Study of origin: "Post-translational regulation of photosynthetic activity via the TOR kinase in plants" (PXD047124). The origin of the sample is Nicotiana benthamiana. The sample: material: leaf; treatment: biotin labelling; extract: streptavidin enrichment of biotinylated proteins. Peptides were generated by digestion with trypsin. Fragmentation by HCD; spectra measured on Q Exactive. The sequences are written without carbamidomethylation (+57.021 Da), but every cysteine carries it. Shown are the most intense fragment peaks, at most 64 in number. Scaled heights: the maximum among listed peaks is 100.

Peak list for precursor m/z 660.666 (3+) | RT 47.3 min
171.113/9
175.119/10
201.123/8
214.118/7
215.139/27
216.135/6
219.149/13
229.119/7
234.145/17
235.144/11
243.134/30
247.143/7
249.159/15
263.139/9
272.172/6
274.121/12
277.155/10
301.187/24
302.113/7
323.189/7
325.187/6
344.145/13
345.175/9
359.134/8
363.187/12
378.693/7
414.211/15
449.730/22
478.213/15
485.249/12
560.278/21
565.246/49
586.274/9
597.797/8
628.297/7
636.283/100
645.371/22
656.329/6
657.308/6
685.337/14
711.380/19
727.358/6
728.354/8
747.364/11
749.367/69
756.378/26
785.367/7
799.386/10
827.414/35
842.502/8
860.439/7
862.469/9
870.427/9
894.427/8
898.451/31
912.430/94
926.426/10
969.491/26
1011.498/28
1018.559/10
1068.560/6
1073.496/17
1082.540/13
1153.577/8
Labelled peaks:
mz,ion
234.145,y2+ +SK
363.187,y3+ +E
478.213,y4+ +D
565.246,y5+ +S
636.283,y6+ +A
749.367,y7+ +L
912.430,y8+ +Y
1011.498,y9+ +V
1082.540,y10+ +A
1153.577,y11+ +A
243.134,b2+ +LE
586.274,b5+ +VED
685.337,b6+ +V
756.378,b7+ +A
827.414,b8+ +A
898.451,b9+ +A
969.491,b10+ +A
1068.560,b11+ +V
216.135,y2-H2O+
345.175,y3-H2O+
274.121,y5-H2O++
894.427,y8-H2O+
215.139,a2+
171.113,int(VA)
201.123,int(EV-CO)
214.118,int(AAA)
229.119,int(EV)
235.144,int(VY-CO)
249.159,int(YL-CO)
263.139,int(VY)
277.155,int(YL)
344.145,int(VED)
Proposed peptide: LEVEDVAAAAVYLASDESK
How sure: 99%
Mods: none | Calculated mass: 1978.9735 Da | Share of listed intensity explained: 68% | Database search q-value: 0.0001 | Observed mass: 1978.976 Da | Residues the ladder does not order: L1-E2, V3-D5, S18-K19